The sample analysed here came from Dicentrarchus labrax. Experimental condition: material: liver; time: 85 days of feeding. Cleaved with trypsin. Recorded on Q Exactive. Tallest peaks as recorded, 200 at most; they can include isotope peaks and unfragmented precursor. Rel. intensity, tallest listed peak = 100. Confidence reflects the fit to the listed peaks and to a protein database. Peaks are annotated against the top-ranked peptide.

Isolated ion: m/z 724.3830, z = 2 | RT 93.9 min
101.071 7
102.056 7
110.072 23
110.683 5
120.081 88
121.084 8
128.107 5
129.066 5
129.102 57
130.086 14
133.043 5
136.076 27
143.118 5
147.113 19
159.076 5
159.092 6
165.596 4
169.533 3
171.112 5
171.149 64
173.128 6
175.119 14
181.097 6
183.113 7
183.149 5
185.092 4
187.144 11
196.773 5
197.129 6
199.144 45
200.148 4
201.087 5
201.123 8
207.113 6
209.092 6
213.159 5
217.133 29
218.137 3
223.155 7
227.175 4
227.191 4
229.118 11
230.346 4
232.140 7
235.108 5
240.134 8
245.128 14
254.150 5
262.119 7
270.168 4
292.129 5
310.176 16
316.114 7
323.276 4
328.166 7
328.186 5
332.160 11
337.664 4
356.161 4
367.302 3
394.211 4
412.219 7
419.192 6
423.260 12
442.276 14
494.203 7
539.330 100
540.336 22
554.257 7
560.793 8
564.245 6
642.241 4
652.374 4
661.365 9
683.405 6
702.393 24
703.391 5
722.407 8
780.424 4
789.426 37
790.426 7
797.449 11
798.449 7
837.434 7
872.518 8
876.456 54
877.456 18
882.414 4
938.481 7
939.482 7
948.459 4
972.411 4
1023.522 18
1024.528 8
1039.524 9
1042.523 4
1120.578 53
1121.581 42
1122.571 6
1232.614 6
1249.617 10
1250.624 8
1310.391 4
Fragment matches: 175.119 = y_1 +R, 232.140 = y_2 +G, 442.276 = y_4 +PL, 539.330 = y_5 +P, 702.393 = y_6 +Y, 789.426 = y_7 +S, 876.456 = y_8 +S, 1023.522 = y_9 +F, 1120.578 = y_10 +P, 560.793 = y_10^2, 1249.617 = y_11 +E, 199.144 = b_2 +VV, 328.186 = b_3 +E, 310.176 = b_3-18, 171.149 = a_2, 143.118 = int(LG-28), 171.112 = int(LG), 201.123 = int(VE-28), 207.113 = int(FS-28), 217.133 = int(PF-28), 229.118 = int(VE), 235.108 = int(FS), 245.128 = int(PF), 332.160 = int(PFS), 419.192 = int(PFSS), 102.056 = Imm-E, 120.081 = Imm-F, 136.076 = Imm-Y, 121.084 = Imm-F M+1, 200.148 = b_2 M+1, 218.137 = int(PF-28) M+1, 540.336 = y_5 M+1, 703.391 = y_6 M+1, 790.426 = y_7 M+1, 877.456 = y_8 M+1, 1024.528 = y_9 M+1, 1121.581 = y_10 M+1, 1250.624 = y_11 M+1
Top hit: VVEPFSSYPPLGR - almost certain, 99%
Modifications: none | Theoretical neutral mass: 1446.7507 Da | Precursor error: +0.5 ppm | Intensity explained: 64% | Protein match: Elongation factor 1-alpha (LOC127358272, A0A8C4GTH8) | Residues: 411-423 | Taxon: Dicentrarchus labrax | Cleavage: one end was not made by the enzyme